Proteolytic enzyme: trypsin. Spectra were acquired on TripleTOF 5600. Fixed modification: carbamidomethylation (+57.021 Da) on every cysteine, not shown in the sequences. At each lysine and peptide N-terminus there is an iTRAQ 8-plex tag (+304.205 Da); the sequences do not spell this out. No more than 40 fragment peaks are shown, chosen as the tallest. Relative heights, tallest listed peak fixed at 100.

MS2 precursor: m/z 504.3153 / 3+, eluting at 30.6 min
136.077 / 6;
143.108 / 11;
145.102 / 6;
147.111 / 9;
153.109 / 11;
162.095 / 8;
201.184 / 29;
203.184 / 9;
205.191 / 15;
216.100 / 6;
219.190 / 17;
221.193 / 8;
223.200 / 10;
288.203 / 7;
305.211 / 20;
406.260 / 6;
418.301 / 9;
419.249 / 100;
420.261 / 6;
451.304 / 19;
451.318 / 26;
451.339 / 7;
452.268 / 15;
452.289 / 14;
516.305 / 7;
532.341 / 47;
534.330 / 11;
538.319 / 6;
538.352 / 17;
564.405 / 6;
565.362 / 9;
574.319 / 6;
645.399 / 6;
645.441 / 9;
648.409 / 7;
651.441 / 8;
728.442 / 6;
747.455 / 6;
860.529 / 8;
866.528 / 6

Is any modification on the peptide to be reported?
Negative.

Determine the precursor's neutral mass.
Take the m/z, subtract 1.00728, multiply what remains by 3, and you get 1509.924 Da.

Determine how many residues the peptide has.
Residues: 8.

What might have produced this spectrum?
* NIITNLSK, 98%

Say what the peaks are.
m/z 216.100: internal TN
m/z 305.211: whole tag
m/z 419.249: b1
m/z 451.318: y1
m/z 532.341: b2
m/z 538.352: y2
m/z 651.441: y3
m/z 860.529: b5
m/z 866.528: y5

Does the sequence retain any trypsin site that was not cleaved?
No.

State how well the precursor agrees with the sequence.
The error is -6.6 ppm relative to the theoretical m/z of 504.3186.

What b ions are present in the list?
b1, b2 and b5.

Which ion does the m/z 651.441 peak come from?
At m/z 651.441: y3, corresponding to the last 3 residues (LSK), charge 1+.